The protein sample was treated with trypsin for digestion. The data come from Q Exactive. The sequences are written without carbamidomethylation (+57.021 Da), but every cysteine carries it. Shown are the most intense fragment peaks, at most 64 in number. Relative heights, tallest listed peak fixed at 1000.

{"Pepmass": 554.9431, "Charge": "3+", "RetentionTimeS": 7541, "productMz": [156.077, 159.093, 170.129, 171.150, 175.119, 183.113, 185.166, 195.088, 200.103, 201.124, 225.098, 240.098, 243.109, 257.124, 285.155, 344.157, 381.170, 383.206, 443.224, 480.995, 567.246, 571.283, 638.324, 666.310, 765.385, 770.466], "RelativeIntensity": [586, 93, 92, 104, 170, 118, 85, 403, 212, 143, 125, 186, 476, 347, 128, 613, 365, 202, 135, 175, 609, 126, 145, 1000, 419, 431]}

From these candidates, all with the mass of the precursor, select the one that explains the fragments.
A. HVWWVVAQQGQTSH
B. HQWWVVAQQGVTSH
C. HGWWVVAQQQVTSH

Which one? C, HGWWVVAQQQVTSH.

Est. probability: 98%
Fragment annotation: 666.310 is b5 | 344.157 is y3 | 567.246 is b4 | 156.077 is y1 | 243.109 is y2 | 765.385 is b6 | 195.088 is b2 | 381.170 is b3 | 257.124 is int. QQ | 200.103 is int. AQ | 638.324 is a5 | 201.124 is int. VT | 443.224 is y4 | 571.283 is y5 | 225.098 is y2-H2O | 183.113 is int. VT-H2O | 159.093 is imm. W